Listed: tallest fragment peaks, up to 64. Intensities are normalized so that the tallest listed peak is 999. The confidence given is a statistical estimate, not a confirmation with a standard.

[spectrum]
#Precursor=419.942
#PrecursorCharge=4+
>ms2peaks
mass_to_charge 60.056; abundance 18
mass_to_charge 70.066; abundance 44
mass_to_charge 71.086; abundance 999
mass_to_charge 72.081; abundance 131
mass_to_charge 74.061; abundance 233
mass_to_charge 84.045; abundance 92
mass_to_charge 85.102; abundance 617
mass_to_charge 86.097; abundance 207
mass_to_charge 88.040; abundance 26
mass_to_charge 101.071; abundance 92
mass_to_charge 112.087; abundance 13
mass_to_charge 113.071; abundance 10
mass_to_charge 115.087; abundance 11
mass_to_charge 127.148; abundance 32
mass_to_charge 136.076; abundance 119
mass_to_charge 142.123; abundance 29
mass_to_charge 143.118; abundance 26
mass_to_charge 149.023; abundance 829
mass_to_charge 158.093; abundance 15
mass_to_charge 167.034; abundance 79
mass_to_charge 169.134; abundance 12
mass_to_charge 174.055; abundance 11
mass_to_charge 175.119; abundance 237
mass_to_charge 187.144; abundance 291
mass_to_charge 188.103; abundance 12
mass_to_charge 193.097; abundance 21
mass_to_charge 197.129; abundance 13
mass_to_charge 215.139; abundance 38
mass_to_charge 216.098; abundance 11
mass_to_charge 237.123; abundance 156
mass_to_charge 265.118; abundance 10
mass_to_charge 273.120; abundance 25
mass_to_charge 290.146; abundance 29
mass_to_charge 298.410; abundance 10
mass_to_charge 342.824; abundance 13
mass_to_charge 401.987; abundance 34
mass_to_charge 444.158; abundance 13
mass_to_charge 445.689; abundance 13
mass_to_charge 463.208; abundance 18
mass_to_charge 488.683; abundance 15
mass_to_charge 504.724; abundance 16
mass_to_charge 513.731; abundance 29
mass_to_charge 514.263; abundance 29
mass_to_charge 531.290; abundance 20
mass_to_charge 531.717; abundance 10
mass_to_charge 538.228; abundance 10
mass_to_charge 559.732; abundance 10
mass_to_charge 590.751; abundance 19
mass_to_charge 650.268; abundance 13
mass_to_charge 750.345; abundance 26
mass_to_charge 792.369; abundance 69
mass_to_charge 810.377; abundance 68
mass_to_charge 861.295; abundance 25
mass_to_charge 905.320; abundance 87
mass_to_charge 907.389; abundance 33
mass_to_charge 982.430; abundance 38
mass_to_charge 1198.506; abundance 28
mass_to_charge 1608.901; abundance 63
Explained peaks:
ion	m/z
a2	187.144
y1	175.119
a1	74.061
Imm-L/I	86.097
Imm-V	72.081
Imm-Y	136.076
Imm-Q	101.071
Imm-Q-NH3	84.045
b8	905.320
b2	215.139
y8-H2O	907.389
y2	290.146
y4-NH3	514.263
y9++	513.731
y11	1198.506
Imm-D	88.040
y2-NH3	273.120
y4	531.290
y11-H2O++	590.751
y8++	463.208
y9-H2O++	504.724
y1-NH3	158.093
Imm-R-NH3	112.087
b2-H2O	197.129
Leading candidate: TLTYGDTDAAVQLDR with a calcium ion in place of two protons (+37.947 Da) (unlocalised) (confidence 90%)
Source protein: Putative Surface associated S-layer protein (NCAV_0187, A0A2K5AP30) | Position in protein: 180-194 | Taxon: Candidatus Nitrosocaldus

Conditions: The sample is from Candidatus Nitrosocaldus cavascurensis. Sample conditions: material: cell membrane fraction; medium: freshwater medium with 1 mM ammonium chloride and 1 mM pyruvate; setting: bioreactor batch culture at 68 °C, pH 7.0; extract: n-dodecyl-beta-D-maltoside solubilized membrane proteins, blue-native PAGE gel bands. Proteolysis: trypsin. Spectra from Q Exactive HF. Where isotope peaks gave a fragment's charge, it was converted to its singly charged m/z.